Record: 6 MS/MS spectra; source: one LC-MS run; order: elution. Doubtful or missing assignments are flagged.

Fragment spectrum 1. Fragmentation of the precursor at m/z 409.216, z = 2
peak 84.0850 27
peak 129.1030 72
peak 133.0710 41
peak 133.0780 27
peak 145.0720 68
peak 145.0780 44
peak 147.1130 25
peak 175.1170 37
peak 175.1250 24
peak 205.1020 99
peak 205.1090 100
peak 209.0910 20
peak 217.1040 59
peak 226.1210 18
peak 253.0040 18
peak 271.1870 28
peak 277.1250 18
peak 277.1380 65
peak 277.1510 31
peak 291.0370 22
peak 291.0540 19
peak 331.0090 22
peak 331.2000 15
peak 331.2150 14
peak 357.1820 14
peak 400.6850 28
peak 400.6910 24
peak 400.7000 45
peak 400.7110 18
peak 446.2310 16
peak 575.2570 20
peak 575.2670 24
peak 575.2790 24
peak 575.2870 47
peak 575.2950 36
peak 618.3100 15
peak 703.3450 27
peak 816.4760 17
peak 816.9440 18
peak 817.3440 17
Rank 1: none found

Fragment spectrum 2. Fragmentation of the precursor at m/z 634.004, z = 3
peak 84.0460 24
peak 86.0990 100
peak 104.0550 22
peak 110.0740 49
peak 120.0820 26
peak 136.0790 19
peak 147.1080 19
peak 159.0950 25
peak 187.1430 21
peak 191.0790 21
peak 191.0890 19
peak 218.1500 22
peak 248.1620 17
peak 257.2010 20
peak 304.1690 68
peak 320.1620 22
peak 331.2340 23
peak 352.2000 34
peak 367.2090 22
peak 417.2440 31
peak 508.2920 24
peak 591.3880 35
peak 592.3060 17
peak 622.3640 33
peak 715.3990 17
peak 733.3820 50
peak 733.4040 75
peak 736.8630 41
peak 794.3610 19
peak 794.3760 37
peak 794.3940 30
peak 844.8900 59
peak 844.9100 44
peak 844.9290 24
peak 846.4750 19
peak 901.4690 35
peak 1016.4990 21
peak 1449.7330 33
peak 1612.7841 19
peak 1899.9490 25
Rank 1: no peptide assigned

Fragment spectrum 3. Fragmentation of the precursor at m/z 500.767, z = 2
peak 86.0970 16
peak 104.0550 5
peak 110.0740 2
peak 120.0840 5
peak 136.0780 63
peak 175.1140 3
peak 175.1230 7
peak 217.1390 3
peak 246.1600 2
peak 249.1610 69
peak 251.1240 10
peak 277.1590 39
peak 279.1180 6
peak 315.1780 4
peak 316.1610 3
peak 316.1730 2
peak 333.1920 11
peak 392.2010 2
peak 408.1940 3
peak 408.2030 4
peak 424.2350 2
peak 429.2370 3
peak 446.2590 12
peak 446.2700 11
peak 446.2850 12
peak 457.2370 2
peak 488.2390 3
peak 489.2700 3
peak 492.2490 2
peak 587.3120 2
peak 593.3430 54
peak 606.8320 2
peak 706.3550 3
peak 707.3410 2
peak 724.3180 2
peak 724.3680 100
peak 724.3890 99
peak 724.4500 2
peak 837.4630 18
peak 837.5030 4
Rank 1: none found

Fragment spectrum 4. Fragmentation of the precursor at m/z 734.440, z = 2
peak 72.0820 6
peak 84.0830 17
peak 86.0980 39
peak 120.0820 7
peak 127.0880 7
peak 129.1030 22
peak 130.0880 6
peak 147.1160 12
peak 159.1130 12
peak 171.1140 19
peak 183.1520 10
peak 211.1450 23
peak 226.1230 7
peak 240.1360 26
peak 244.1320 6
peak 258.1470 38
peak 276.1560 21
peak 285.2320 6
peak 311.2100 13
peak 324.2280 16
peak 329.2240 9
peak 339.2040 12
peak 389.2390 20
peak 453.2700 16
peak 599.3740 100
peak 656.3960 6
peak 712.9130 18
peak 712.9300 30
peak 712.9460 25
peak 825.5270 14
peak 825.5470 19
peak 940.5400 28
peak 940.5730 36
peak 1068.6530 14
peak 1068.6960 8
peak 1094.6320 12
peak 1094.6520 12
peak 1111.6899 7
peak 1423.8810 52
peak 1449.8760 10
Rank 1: no peptide assigned

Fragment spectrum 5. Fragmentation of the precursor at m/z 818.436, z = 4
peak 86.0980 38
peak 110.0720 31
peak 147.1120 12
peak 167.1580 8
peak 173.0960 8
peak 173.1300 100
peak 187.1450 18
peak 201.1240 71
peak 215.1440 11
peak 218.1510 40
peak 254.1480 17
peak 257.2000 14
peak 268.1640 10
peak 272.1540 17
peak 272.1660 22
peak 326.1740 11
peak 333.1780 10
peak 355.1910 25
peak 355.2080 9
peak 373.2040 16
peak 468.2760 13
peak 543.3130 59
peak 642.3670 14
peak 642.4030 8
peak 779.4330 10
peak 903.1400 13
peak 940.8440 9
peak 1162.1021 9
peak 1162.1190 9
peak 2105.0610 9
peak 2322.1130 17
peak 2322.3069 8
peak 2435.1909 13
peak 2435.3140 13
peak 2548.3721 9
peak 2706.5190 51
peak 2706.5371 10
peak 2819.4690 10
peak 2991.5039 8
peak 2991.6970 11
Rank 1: unknown

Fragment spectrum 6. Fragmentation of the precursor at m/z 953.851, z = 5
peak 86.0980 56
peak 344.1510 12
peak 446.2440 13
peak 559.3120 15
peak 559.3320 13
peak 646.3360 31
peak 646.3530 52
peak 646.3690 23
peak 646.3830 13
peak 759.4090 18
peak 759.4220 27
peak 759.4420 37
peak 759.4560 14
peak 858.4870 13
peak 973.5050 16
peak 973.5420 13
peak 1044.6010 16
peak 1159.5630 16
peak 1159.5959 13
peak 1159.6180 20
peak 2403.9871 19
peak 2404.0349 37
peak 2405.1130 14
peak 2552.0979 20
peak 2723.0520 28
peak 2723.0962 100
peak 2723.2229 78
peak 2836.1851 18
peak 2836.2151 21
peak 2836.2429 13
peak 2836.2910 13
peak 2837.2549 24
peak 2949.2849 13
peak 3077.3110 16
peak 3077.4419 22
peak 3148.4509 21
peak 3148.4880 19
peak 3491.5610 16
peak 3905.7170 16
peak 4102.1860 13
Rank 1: none found

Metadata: The specimen is from Streptomyces globisporus. Experimental condition: material: mycelium; setting: rhizosphere isolate of wild medicinal plants; medium: ISP-4 broth; time: 3 days growth; extract: intracellular proteins, tryptic digest. The sample was digested using trypsin. Recorded on TripleTOF 5600.